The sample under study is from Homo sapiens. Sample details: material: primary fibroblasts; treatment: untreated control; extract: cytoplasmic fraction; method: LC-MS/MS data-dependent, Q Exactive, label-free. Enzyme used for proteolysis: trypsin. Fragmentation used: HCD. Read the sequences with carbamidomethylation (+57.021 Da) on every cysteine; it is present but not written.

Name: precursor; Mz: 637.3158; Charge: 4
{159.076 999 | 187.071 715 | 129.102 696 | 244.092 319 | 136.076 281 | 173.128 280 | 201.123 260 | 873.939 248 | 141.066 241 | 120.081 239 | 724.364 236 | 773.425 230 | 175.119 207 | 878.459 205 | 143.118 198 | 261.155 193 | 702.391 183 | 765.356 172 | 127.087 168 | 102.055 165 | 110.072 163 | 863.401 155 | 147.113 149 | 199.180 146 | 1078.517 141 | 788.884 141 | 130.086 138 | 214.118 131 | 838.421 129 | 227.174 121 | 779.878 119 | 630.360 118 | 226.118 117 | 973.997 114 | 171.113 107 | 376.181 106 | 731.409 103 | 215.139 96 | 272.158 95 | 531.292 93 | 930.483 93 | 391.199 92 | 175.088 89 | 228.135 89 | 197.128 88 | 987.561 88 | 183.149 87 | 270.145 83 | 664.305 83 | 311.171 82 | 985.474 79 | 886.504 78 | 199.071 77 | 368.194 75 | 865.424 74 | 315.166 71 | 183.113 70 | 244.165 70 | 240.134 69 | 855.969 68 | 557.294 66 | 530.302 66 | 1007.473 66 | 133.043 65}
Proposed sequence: DAGEGGLSLAVEGPSKAEITCKDNK
Chance of being right: 99%
Also possible: nothing close
Modifications: only the fixed ones
Formula: C105H176N30O41S
Monoisotopic mass: 2545.2330 Da
Precursor error: +0.4 ppm
Bond coverage: 15 of 24
Source protein: Filamin-C (FLNC, Q14315)
Taxon: Homo sapiens
Measured neutral mass: 2545.234 Da
Matched peaks: 102.06 = immonium E, 129.10 = y(1)-18, 130.09 = y(1)-17, 133.04 = immonium C(cam), 143.12 = internal GL-28, 147.11 = y(1), 159.08 = a(2), 171.11 = internal GL, 173.13 = internal LS-28, 183.11 = internal LS-18, 187.07 = b(2), 197.13 = internal IT-18, 201.12 = internal LS, 215.14 = internal IT, 228.14 = internal GGL, 244.09 = b(3), 261.16 = y(2), 315.17 = internal GGLS, 376.18 = y(3), 664.31 = y(5), 724.36 = y(13)^2, 765.36 = y(6), 779.88 = y(14)-18^2, 788.88 = y(14)^2, 838.42 = y(15)^2, 865.42 = y(16)-17^2, 873.94 = y(16)^2, 930.48 = y(17)^2, 974.00 = y(18)^2, 1007.47 = y(8), 1078.52 = y(9)